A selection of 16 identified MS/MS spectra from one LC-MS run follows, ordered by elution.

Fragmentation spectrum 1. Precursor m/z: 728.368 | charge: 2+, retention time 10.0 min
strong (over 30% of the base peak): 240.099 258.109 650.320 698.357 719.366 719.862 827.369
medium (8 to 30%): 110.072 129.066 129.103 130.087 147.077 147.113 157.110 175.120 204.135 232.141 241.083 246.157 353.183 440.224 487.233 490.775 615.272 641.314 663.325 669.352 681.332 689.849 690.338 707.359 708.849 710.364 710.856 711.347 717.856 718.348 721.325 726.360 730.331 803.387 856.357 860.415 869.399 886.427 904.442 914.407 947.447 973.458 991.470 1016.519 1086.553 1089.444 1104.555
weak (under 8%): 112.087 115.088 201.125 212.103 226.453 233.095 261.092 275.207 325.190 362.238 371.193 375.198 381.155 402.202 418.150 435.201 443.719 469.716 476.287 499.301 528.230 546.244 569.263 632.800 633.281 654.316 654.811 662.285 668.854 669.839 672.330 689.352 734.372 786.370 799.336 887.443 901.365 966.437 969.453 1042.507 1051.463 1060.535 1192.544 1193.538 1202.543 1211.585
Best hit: RPADENIREEAR
Estimated confidence: secure
Runners-up: nothing close
Fragment assignments:
112.087: immonium R-NH3
157.110: y1-H2O
175.120: y1
246.157: y2
375.198: y3
440.224: b4
569.263: b5
632.800: b11-NH3 2+
641.314: b11 2+
650.320: y11 2+
719.366: prec-H2O 2+
719.862: prec-NH3 2+
1016.519: y8
1193.538: b10-NH3

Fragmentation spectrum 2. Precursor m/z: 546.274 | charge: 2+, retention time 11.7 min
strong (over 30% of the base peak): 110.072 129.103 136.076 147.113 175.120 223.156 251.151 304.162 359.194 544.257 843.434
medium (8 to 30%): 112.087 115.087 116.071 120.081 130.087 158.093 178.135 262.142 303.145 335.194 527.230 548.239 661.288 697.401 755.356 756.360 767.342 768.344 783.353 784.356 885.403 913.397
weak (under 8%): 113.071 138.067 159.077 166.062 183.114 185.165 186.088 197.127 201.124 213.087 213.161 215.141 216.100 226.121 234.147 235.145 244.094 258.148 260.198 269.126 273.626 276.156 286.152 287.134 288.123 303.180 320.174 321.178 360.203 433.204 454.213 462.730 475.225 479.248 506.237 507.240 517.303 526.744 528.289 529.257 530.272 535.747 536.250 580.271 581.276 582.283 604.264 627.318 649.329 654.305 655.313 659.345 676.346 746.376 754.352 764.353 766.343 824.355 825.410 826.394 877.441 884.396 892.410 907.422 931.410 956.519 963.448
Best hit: KAMEDAGLEK
Estimated confidence: probable
Runners-up: nothing close
Fragment assignments:
129.103: y1-H2O
130.087: y1-NH3
147.113: y1
183.114: b2-NH3
258.148: y2-H2O
276.156: y2
517.303: y5
892.410: y8
963.448: y9

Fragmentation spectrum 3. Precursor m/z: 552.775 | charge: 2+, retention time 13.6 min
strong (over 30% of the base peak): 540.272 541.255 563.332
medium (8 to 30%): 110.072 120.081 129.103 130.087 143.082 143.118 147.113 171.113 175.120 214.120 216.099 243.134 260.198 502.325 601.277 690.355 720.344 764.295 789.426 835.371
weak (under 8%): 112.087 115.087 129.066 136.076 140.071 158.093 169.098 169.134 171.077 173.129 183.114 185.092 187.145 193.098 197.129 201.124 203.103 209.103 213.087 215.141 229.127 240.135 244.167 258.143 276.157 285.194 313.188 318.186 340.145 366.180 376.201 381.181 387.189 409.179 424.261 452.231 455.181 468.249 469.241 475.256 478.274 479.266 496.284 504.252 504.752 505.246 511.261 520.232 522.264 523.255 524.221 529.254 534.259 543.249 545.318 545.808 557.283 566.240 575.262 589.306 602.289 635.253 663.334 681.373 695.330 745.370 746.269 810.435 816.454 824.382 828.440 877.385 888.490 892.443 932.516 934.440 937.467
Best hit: VAVDGTSYHR
Estimated confidence: probable
Runners-up: nothing close
Fragment assignments:
110.072: immonium H
112.087: immonium R-NH3
136.076: immonium Y
143.118: a2
158.093: y1-NH3
171.113: b2
175.120: y1
720.344: y6
835.371: y7
934.440: y8

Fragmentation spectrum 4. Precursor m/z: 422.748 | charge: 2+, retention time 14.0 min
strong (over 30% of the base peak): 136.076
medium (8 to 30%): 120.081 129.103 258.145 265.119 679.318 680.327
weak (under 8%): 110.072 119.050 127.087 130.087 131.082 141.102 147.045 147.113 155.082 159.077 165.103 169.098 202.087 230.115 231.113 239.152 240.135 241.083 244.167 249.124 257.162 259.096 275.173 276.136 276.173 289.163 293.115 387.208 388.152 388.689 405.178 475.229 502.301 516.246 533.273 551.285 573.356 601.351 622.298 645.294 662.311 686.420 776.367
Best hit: SAALINQK
Estimated confidence: probable
Runners-up: nothing close
Fragment assignments:
129.103: y1-H2O
130.087: y1-NH3
131.082: a2
147.113: y1
159.077: b2
230.115: b3
257.162: y2-H2O
258.145: y2-NH3
275.173: y2
502.301: y4
686.420: y6

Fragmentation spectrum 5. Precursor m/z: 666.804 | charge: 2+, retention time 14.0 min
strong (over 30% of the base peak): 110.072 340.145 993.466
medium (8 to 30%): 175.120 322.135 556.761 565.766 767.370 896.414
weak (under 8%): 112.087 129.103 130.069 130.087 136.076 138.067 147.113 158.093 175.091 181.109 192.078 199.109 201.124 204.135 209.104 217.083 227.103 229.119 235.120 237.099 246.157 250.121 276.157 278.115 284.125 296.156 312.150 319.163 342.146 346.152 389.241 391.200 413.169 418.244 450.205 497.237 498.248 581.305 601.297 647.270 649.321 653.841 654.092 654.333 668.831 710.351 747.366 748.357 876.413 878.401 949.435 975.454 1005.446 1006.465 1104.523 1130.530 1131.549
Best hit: MAHPEGEYATAR
Estimated confidence: secure
Runners-up: nothing close
Fragment assignments:
110.072: immonium H
112.087: immonium R-NH3
136.076: immonium Y
158.093: y1-NH3
175.091: a2
175.120: y1
181.109: internal-AH-CO
199.109: internal-PE-CO
209.104: internal-AH
227.103: internal-PE
235.120: internal-HP
246.157: y2
284.125: internal-PEG
312.150: a3
322.135: b3-H2O
340.145: b3
413.169: internal-PEGE
418.244: y4
497.237: y9 2+
556.761: y10-H2O 2+
565.766: y10 2+
581.305: y5
647.270: internal-PEGEYA
710.351: y6
767.370: y7
878.401: y8-H2O
896.414: y8
975.454: y9-H2O
993.466: y9
1130.530: y10

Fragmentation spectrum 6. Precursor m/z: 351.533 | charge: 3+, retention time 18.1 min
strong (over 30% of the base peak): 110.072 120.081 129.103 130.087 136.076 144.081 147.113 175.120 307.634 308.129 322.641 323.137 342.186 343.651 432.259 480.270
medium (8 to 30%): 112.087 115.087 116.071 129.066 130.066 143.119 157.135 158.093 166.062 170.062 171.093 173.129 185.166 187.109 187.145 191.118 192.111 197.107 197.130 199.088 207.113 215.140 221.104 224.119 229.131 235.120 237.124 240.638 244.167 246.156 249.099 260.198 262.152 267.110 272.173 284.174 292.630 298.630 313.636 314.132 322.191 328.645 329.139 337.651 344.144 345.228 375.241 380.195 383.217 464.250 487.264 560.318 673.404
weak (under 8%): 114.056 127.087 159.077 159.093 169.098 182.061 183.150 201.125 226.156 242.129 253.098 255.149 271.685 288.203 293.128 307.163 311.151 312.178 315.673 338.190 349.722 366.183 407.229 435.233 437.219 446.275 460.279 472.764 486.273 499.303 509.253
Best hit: LEHINALSR
Estimated confidence: probable
Runners-up: nothing close
Fragment assignments:
110.072: immonium H
112.087: immonium R-NH3
158.093: y1-NH3
175.120: y1
215.140: a2
262.152: y2
375.241: y3
380.195: b3
446.275: y4
560.318: y5
673.404: y6

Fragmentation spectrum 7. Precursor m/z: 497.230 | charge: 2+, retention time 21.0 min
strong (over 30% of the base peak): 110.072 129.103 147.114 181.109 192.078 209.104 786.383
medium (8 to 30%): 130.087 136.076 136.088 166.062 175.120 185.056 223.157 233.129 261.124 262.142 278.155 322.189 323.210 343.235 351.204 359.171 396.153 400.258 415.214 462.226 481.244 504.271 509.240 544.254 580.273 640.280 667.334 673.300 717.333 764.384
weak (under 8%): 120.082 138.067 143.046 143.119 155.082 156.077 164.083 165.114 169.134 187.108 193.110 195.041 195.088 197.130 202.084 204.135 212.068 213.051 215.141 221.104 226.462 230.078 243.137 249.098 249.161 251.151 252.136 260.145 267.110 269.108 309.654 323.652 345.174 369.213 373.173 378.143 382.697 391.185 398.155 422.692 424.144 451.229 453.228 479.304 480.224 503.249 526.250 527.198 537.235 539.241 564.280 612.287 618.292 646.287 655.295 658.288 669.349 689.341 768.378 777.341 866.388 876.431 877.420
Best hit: DNPYIEDK
Estimated confidence: probable
Runners-up: nothing close
Fragment assignments:
129.103: y1-H2O
130.087: y1-NH3
136.076: immonium Y
147.114: y1
202.084: a2
212.068: b2-H2O
213.051: b2-NH3
230.078: b2
262.142: y2
373.173: y3-H2O
382.697: y6 2+
391.185: y3
504.271: y4
667.334: y5
764.384: y6

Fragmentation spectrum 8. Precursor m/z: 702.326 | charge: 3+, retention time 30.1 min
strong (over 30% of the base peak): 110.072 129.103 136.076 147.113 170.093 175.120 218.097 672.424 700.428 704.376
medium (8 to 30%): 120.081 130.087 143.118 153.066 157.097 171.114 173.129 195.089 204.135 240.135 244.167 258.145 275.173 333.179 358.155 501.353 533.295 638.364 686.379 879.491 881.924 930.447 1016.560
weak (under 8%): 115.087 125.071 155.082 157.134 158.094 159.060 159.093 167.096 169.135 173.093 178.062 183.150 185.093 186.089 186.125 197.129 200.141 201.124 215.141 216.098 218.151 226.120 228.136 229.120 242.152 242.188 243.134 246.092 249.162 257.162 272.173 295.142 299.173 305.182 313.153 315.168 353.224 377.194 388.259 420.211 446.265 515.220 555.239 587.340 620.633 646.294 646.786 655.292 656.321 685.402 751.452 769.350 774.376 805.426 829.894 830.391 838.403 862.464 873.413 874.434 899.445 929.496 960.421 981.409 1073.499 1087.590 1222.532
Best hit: NMPSQSDEEAHQLSYLQK
Estimated confidence: secure
Runners-up: nothing close
Fragment assignments:
110.072: immonium H
129.103: y1-H2O
130.087: y1-NH3
136.076: immonium Y
147.113: y1
218.097: a2
246.092: b2
257.162: y2-H2O
258.145: y2-NH3
275.173: y2
295.142: internal-PSQ-H2O
313.153: internal-PSQ
388.259: y3
620.633: y16 3+
638.364: y5
774.376: y13 2+
829.894: y14-NH3 2+
830.391: y14-NH3 2+ isotope
838.403: y14 2+
862.464: y7-NH3
873.413: y15-NH3 2+
879.491: y7
881.924: y15 2+
930.447: y16 2+
1016.560: y8
1087.590: y9

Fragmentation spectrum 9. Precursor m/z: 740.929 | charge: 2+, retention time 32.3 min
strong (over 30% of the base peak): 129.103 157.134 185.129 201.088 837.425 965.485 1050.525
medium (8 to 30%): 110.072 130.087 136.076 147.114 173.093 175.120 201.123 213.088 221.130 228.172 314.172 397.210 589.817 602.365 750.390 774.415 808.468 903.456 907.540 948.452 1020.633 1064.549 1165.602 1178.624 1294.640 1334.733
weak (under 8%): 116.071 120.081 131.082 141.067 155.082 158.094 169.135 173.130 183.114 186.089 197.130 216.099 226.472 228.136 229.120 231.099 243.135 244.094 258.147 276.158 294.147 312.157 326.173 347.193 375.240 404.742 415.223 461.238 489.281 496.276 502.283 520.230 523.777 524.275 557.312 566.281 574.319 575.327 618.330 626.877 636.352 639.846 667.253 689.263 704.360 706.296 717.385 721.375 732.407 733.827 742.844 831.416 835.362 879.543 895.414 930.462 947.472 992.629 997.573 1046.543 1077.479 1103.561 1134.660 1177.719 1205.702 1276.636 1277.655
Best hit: VEVRPNLVLNAEK
Estimated confidence: probable
Runners-up: nothing close
Fragment assignments:
129.103: y1-H2O
130.087: y1-NH3
147.114: y1
201.123: a2
229.120: b2
258.147: y2-H2O
276.158: y2
347.193: y3
404.742: b7 2+
461.238: y4
574.319: y5
626.877: y11 2+
732.407: prec-NH3 2+
808.468: b7
879.543: a8
907.540: b8
992.629: a9
997.573: y9
1020.633: b9
1134.660: b10
1177.719: a11
1205.702: b11
1334.733: b12
Probably co-isolated: AEVKFEGDTLVNR/2 at m/z 739.39, with y1 175.120, b2 201.088, y5 602.365, b6 704.360, y7 774.415, y8 903.456, y9 1050.525, y10 1178.624

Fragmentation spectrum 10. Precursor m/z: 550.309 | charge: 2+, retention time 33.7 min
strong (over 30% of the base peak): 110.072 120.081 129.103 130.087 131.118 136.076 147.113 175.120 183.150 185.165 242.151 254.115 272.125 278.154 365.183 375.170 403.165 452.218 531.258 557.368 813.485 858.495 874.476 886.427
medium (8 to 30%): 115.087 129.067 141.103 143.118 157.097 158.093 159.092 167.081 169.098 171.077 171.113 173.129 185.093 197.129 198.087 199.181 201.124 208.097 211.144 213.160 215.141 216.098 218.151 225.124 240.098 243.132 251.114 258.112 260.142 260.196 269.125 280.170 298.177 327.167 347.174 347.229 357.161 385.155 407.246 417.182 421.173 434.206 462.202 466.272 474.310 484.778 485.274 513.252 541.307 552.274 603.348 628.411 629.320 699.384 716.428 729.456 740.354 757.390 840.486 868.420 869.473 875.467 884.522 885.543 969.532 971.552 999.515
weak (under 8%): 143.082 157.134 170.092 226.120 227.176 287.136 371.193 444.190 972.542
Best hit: QSAPLESVIR
Estimated confidence: probable
Runners-up: nothing close
Fragment assignments:
158.093: y1-NH3
175.120: y1
198.087: b2-H2O
216.098: b2
269.125: b3-H2O
287.136: b3
407.246: y7 2+
474.310: y4
541.307: prec-H2O 2+
603.348: y5
716.428: y6
813.485: y7
884.522: y8
971.552: y9

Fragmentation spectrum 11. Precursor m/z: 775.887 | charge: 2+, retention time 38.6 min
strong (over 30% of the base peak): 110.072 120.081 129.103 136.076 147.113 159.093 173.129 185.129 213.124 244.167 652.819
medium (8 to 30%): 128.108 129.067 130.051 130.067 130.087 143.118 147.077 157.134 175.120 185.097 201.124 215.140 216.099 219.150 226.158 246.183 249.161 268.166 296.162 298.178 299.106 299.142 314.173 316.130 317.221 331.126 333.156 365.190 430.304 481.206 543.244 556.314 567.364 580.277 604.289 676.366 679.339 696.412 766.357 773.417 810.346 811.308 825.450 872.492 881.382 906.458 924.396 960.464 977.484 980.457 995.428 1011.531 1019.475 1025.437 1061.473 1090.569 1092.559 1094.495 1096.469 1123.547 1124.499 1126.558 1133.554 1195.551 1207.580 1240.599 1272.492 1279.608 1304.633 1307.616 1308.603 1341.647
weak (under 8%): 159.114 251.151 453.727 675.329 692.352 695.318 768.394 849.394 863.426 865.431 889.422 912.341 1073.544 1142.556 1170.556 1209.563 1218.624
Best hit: QVHQQAVDALQWQ
Estimated confidence: secure
Runners-up: nothing close
Fragment assignments:
110.072: immonium H
129.067: y1-H2O
130.051: y1-NH3
147.077: y1
159.093: immonium W
316.130: y2-NH3
333.156: y2
365.190: b3
453.727: b8 2+
604.289: b5-NH3
675.329: b6-NH3
692.352: b6
773.417: b7-H2O
889.422: b8-NH3
960.464: b9-NH3
977.484: b9
1073.544: b10-NH3
1090.569: b10
1218.624: b11

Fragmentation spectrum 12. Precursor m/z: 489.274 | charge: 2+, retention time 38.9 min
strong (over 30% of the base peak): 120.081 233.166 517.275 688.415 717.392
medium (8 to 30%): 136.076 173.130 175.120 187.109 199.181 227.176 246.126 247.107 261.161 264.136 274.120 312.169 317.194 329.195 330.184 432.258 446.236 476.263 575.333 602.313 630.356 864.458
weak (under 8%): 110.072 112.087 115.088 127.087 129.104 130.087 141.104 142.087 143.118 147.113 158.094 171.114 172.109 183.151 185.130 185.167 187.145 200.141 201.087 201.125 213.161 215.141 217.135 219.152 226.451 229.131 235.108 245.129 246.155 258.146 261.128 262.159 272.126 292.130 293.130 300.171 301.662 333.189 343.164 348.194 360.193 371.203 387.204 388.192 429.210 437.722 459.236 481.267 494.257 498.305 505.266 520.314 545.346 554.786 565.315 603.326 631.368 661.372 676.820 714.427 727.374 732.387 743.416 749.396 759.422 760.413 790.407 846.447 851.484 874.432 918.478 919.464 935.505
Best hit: LFSLAEAAR
Estimated confidence: secure
Runners-up: nothing close
Fragment assignments:
112.087: immonium R-NH3
120.081: immonium F
158.094: y1-NH3
173.130: internal-SL-CO
175.120: y1
185.130: internal-LA
201.087: internal-AE
201.125: internal-SL
229.131: y2-NH3
233.166: a2
235.108: internal-FS
246.155: y2
261.161: b2
272.126: internal-AEA
300.171: y3-NH3
317.194: y3
330.184: b3-H2O
343.164: internal-AEAA
348.194: b3
429.210: y4-NH3
446.236: y4
517.275: y5
630.356: y6
717.392: y7
732.387: b7
846.447: y8-H2O
864.458: y8
Probably co-isolated: QYIVFPGR/2 at m/z 490.27, with b2 292.130, y3 329.195, y4 476.263, y5 575.333, y6 688.415, y7 851.484

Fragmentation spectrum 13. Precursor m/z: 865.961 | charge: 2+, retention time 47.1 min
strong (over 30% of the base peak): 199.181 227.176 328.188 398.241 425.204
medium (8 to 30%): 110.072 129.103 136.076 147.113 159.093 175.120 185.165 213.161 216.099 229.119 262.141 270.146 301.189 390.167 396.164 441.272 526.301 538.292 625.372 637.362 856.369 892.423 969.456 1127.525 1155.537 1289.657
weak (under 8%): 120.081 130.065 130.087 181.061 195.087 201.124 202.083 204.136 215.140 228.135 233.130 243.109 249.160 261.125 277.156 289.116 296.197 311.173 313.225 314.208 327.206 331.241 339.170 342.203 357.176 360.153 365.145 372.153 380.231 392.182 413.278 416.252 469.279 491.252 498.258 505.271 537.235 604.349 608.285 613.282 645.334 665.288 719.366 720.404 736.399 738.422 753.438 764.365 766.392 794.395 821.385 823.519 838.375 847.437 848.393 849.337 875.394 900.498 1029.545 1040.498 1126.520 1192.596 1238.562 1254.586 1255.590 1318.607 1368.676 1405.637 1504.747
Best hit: IISQPYEFQVGAPPGK
Estimated confidence: secure
Runners-up: nothing close
Fragment assignments:
120.081: immonium F
129.103: y1-H2O
130.087: y1-NH3
136.076: immonium Y
147.113: y1
199.181: a2
204.136: y2
227.176: b2
228.135: internal-VGA
296.197: b3-H2O
301.189: y3
314.208: b3
380.231: y4-H2O
390.167: internal-PYE
398.241: y4
469.279: y5
526.301: y6
537.235: internal-PYEF
625.372: y7
645.334: y12 2+
736.399: y8-NH3
764.365: internal-PYEFQV
900.498: y9
1029.545: y10
1192.596: y11
1289.657: y12
1504.747: y14
Probably co-isolated: VLNSYWINEDSTYK/2 at m/z 866.42, with b2 213.161, b3 327.206, y4 498.258, y5 613.282, y7 856.369, y8 969.456, y9 1155.537, y10 1318.607, y11 1405.637

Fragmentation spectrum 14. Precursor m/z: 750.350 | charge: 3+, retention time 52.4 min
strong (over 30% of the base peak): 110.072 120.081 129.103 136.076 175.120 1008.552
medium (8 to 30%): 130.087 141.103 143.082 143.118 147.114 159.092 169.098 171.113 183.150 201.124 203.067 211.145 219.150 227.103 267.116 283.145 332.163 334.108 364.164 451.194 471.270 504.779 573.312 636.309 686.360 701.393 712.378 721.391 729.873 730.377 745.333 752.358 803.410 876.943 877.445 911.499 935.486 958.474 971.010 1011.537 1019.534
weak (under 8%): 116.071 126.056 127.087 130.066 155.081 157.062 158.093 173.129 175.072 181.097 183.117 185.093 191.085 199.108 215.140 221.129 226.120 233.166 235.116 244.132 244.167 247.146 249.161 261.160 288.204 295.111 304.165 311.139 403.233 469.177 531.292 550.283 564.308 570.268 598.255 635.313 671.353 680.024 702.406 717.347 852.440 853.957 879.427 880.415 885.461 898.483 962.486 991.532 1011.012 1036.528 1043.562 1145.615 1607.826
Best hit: SDMYFFSPEHPPLTEPAQR
Estimated confidence: secure
Runners-up: nothing close
Fragment assignments:
110.072: immonium H
120.081: immonium F
136.076: immonium Y
141.103: internal-PA-CO
158.093: y1-NH3
169.098: internal-PA
175.072: a2
175.120: y1
183.150: internal-PL-CO
185.093: internal-SP
199.108: internal-PE-CO
203.067: b2
211.145: internal-PL
215.140: internal-LT
227.103: internal-PE
267.116: internal-MY-CO
283.145: internal-YF-CO
295.111: internal-MY
311.139: internal-YF
332.163: internal-FSP
334.108: b3
364.164: internal-PEH
451.194: internal-SPEH
471.270: y4
504.779: y9 2+
564.308: y10-H2O 2+
573.312: y10 2+
671.353: internal-PEHPPL
686.360: y12 2+
729.873: y13 2+
730.377: y13 2+ isotope
803.410: y14 2+
876.943: y15 2+
877.445: y15 2+ isotope
911.499: y8
958.474: y16 2+
991.532: y9-NH3
1008.552: y9
1145.615: y10

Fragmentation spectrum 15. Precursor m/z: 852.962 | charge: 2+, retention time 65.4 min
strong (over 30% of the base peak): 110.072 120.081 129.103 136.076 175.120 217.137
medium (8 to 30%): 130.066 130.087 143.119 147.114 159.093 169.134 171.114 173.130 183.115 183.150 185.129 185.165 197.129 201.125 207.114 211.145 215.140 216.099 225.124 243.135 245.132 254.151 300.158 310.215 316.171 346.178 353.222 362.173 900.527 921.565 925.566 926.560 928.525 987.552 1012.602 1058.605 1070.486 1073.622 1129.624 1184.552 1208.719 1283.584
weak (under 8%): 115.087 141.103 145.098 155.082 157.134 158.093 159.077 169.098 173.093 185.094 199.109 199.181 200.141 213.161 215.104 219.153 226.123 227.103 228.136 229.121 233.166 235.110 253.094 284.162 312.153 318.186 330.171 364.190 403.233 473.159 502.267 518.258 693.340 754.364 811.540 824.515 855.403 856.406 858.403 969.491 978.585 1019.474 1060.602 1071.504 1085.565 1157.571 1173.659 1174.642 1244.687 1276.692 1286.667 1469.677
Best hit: VDFVADHPYLFLIR
Estimated confidence: secure
Runners-up: nothing close
Fragment assignments:
110.072: immonium H
120.081: immonium F
136.076: immonium Y
158.093: y1-NH3
175.120: y1
215.104: b2
362.173: b3
824.515: y6
921.565: y7
1157.571: b10
1173.659: y9
1244.687: y10

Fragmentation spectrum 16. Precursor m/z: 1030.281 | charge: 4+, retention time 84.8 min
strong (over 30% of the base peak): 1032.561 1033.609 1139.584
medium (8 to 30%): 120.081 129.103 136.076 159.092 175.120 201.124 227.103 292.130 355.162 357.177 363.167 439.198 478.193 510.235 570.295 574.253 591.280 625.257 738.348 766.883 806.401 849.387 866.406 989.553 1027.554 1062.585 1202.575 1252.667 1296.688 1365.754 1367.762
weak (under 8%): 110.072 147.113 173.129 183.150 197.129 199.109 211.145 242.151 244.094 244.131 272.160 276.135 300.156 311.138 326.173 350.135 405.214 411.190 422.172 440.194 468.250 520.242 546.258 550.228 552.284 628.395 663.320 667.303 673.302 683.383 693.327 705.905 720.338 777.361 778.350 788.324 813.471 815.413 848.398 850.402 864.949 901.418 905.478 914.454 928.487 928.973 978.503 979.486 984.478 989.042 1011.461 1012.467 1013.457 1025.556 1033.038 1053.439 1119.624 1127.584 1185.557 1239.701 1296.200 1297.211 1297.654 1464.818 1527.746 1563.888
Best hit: LGGAGLDVFENEPEVPEQLFGLENVVLLPHVGSGTVETR
Estimated confidence: probable
Runners-up: nothing close
Fragment assignments:
110.072: immonium H
120.081: immonium F
175.120: y1
242.151: internal-AGL
244.131: y4-NH3 2+
300.156: internal-GLE
326.173: internal-PEV
355.162: internal-PEQ
357.177: internal-LEN
405.214: y3
468.250: internal-PEQL
570.295: y11 2+
683.383: b8
806.401: y8
905.478: y9
989.042: y19 2+
1062.585: y20 2+
1139.584: y11
1185.557: b12-NH3
1202.575: b12
1252.667: y12
1296.200: y24 2+
1297.654: y36 3+
1365.754: y13
1464.818: y14
1527.746: b15
1563.888: y15

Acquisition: Peptides were generated by digestion with trypsin. The spectra were recorded with HCD fragmentation.